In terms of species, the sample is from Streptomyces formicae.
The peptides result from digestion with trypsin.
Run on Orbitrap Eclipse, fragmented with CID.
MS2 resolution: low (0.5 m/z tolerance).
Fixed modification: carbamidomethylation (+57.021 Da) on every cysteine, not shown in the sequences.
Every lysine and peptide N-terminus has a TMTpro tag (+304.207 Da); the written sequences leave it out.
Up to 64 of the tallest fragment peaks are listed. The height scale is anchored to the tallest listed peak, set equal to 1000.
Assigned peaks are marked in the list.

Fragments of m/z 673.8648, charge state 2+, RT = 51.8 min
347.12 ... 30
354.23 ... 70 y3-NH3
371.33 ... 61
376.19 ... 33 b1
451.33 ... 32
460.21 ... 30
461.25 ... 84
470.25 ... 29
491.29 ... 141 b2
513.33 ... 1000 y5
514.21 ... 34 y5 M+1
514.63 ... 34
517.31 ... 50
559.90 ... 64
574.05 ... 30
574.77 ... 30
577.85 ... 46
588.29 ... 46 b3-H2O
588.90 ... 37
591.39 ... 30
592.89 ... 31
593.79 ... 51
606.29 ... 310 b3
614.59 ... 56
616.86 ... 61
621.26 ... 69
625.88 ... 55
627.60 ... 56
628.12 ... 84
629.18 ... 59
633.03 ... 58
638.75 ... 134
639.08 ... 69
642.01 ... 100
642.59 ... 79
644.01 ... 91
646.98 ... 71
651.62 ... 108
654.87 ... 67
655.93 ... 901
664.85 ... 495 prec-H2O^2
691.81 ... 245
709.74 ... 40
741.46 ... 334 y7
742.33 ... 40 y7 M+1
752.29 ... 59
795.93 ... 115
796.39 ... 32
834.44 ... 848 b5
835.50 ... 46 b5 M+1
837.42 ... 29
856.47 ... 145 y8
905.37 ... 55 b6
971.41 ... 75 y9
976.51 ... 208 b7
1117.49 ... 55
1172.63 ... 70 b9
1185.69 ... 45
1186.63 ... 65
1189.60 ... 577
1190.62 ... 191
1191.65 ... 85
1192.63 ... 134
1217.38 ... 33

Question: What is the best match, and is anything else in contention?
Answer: ADDIDAAPVR
Probability: 0.99

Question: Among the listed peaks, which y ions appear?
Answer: y5, y7, y8 and y9.